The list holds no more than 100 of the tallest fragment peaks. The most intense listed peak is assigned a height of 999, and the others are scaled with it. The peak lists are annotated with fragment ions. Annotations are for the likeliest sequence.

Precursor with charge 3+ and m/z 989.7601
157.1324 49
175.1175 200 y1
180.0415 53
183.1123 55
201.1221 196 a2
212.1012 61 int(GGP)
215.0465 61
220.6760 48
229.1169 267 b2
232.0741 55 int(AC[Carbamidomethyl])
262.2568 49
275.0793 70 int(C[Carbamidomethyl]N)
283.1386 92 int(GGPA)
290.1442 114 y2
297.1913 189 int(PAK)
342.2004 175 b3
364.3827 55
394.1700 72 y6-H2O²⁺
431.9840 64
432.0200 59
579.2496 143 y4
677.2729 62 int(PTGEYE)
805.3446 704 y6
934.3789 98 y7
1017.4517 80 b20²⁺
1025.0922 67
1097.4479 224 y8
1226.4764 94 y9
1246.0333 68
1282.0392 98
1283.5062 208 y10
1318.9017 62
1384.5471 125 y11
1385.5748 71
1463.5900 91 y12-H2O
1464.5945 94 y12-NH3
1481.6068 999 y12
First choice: LDIAC[Carbamidomethyl]NNAGM[Oxidation]GGPAKPTGEYEPEAW[Dioxidation]DR 35%; anything else 65%
Neutral mass: 2966.258 Da

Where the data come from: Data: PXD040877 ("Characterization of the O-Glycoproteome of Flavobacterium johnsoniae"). Derived from Flavobacterium johnsoniae UW101. Sample details: strain: UW101; material: soluble fraction; extract: SDS-PAGE gel bands, trypsin digest. Protein cleavage by trypsin. Spectrometer: Orbitrap Fusion Lumos.